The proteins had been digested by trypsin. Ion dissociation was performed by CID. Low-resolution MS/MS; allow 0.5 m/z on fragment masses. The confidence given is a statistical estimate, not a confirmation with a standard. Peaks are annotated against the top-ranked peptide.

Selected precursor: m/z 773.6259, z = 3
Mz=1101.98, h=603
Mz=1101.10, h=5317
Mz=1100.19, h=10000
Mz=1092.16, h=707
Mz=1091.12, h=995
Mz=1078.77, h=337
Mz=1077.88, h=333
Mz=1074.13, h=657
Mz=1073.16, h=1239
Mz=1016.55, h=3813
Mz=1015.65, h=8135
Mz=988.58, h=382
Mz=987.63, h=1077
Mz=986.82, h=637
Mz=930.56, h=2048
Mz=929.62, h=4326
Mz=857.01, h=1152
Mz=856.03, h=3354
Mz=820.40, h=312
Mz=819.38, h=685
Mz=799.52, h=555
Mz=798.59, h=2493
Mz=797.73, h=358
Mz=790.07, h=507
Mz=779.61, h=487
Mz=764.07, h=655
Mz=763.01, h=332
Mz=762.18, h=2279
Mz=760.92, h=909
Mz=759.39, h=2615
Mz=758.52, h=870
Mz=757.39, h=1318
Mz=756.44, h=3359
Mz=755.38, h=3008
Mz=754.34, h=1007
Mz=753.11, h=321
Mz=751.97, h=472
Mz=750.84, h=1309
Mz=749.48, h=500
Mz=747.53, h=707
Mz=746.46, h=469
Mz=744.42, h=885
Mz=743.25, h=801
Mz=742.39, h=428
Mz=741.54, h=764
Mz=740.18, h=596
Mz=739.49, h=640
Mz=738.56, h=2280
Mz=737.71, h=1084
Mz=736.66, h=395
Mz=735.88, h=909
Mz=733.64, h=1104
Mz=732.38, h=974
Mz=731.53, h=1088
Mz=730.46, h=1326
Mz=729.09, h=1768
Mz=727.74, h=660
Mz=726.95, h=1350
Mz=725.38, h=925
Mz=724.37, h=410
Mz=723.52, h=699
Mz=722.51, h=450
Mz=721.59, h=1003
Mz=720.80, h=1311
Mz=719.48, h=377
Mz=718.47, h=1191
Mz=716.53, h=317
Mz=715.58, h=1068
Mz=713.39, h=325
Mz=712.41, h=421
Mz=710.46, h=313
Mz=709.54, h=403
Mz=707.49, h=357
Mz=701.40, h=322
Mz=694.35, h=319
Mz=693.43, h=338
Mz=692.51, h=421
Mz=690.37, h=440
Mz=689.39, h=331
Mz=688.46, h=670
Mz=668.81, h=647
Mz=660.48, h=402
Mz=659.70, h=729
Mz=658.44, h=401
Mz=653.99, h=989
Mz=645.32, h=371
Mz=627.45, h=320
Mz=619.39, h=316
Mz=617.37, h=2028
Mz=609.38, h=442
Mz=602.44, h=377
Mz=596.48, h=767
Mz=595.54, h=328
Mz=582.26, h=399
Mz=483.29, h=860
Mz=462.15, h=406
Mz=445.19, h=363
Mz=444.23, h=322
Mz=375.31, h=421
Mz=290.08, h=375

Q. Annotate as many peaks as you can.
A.
290.08 → b2
462.15 → b4
619.39 → y5
653.99 → y11++
690.37 → y6
718.47 → y12++
750.84 → b12++
798.59 → y13++
819.38 → y7
820.40 → y7 isotope
856.03 → y14++
929.62 → y15++
1015.65 → y17++
1073.16 → y18++

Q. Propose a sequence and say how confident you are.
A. C(pam)DGDFDC(cam)EDRTDEANC(cam)PTK
Chance of being right: 90%
Could also be: none found

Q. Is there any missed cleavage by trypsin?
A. 1, after R10.

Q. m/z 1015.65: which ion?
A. The signal at m/z 1015.65 corresponds to y17++, namely the last 17 residues (GDFDCEDRTDEANCPTK), charge 2+.

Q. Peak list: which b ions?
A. b2, b4 and b12.

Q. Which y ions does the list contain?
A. y5, y6, y7, y11, y12, y13, y14, y15, y17 and y18.